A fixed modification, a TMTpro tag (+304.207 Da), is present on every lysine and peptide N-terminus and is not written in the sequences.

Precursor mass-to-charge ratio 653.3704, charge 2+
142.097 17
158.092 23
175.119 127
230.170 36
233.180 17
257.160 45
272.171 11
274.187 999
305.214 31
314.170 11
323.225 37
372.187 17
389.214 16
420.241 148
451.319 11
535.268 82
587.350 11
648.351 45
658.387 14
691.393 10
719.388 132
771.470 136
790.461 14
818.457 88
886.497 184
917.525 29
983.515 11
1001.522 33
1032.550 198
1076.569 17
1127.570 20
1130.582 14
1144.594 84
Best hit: N(+0.98)DLAVVDVR (0.99)
PTMs: deamidation on N1 | Molecular formula: C50[13C]7H97N13[15N]2O19 | Monoisotopic mass: 1304.7261 Da | Explained intensity: 88% | Bond coverage: 8 of 8 | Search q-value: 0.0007 | Taxon: Mus musculus | Measured neutral mass: 1304.726 Da
Assigned peaks: 158.092 (y1-NH3); 175.119 (y1); 257.160 (y2-NH3); 274.187 (y2); 305.214 (tag ion); 314.170 (int VVD); 372.187 (y3-NH3); 389.214 (y3); 420.241 (b1); 535.268 (b2); 587.350 (y5); 648.351 (b3); 658.387 (y6); 691.393 (a4); 719.388 (b4); 771.470 (y7); 790.461 (a5); 818.457 (b5); 886.497 (y8); 917.525 (b6); 1032.550 (b7)

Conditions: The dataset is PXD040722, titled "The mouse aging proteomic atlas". Sample origin: Mus musculus. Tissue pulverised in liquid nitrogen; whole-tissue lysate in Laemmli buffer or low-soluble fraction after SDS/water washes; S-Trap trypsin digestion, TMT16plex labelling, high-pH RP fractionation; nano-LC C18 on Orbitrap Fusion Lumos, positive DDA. Sample conditions: strain: C57BL/6J; genotype: wild type; mixed in run: ages 6, 15, 24 and 30 months. Proteolysis: trypsin. MS instrument: Orbitrap Fusion Lumos.